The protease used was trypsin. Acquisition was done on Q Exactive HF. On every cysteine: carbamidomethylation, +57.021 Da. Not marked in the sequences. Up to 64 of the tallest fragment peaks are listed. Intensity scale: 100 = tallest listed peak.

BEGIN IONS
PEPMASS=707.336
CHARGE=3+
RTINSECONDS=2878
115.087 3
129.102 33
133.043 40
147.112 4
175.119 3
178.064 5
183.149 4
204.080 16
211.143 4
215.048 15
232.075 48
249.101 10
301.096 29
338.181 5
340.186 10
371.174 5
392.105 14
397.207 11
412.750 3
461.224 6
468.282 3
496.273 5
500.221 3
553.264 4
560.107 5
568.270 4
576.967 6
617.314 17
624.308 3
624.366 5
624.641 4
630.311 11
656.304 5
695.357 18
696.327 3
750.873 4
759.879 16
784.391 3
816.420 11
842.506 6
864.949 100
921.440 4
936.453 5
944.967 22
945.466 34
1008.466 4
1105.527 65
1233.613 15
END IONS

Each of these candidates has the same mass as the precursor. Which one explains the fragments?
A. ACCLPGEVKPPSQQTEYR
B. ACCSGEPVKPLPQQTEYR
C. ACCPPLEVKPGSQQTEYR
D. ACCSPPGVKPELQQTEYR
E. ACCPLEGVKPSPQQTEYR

Choice E, ACCPLEGVKPSPQQTEYR. The number of matched b and y ions is 14 for A, 10 for B, 9 for C, 8 for D and 18 for E.

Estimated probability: 99%
Ion assignments:
133.043  immonium C(cam)
175.119  y1
183.149  internal PL-CO
204.080  a2
211.143  internal PL
232.075  b2
338.181  y2
340.186  internal PLE
371.174  internal CPL
392.105  b3
397.207  internal PLEG
461.224  y7++
496.273  internal PLEGV
553.264  y9++
568.270  y4
576.967  y15+++
617.314  y10++
624.366  internal PLEGVK
630.311  y16+++
695.357  y12++
696.327  y5
750.873  y13-H2O++
759.879  y13++
816.420  y14++
864.949  y15++
921.440  y7
936.453  y16-NH3++
944.967  y16++
945.466  y16++ isotope
1008.466  y8
1105.527  y9
1233.613  y10